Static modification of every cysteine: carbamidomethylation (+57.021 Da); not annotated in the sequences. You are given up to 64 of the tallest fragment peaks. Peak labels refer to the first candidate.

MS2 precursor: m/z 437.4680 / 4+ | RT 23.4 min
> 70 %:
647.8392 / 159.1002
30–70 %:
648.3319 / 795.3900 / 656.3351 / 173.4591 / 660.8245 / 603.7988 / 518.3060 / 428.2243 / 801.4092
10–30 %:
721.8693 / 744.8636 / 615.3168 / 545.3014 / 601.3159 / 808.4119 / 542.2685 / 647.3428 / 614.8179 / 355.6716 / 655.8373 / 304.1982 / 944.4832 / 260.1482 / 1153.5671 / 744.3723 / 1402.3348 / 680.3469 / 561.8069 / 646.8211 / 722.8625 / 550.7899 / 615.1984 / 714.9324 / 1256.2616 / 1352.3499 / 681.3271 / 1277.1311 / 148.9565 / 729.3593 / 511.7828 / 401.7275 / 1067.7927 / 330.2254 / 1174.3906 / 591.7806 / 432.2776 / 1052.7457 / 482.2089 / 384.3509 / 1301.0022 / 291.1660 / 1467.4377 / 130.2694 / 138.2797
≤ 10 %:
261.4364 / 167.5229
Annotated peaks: z1 (159.10); z2 (260.15); c3 (291.17); z6++ (355.67); c4 (428.22); c5 (542.27); z11++ (603.80); z12++ (660.82); c13++ (680.35); z13++ (729.36); c14++ (744.86); c15++ (795.39)
Candidates:
1. ATTHNQPATVSHPETR [probable]
Modified residues: none | Monoisotopic mass: 1745.8445 Da | Mass error: -0.9 ppm | Matched intensity: 27% | Bonds covered: 7 of 15 | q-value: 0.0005 | Source protein: Low-density lipoprotein receptor-related protein 11 (Lrp11, Q8CB67) | Location: 368-383

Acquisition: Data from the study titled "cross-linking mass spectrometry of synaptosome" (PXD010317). The sample originates from Mus musculus. Peptides were produced with trypsin as the protease. Spectra were recorded on LTQ Orbitrap Elite using ETD fragmentation.